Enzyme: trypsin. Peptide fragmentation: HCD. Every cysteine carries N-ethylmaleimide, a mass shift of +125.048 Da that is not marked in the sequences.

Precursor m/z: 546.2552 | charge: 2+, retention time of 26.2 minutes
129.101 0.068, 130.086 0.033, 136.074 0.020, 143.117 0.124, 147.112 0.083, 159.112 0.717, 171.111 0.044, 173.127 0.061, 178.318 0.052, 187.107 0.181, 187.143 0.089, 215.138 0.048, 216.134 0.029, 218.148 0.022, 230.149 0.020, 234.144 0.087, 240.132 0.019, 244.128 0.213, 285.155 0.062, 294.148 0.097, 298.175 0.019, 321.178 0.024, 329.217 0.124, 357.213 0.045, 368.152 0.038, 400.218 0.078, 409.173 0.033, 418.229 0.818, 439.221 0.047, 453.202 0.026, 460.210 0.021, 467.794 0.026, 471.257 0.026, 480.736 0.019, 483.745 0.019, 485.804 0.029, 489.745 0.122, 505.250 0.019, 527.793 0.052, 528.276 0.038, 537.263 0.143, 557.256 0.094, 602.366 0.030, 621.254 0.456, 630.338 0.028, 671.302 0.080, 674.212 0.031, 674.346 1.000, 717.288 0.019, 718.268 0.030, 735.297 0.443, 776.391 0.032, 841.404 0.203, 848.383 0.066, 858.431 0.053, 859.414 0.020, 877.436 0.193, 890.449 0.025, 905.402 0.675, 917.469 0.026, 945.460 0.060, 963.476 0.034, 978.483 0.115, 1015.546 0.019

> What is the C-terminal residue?
Lysine, i.e. K.

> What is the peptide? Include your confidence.
1. SVGINPDDM[Oxidation]K (prob. 99%)

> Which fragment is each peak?
a2 (159.112), y8 (905.402), y5 (621.254), y6 (735.297), b3 (244.128), y8-CH4SO (841.404), b2 (187.107), a4 (329.217), internal GI-CO (143.117), y2 (294.148), y5-CH4SO (557.256), y1 (147.112), y6-CH4SO (671.302), y1-H2O (129.101), y7 (848.383), internal GIN (285.155), b4 (357.213), internal GI (171.111), y6²⁺ (368.152), y1-NH3 (130.086), y3 (409.173), y6-NH3 (718.268), a3 (216.134), y8²⁺ (453.202), b5 (471.257), y2-CH4SO (230.149), y6-H2O (717.288)

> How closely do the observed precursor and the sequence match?
Using the theoretical m/z of 546.2555, one obtains an error of -0.6 ppm.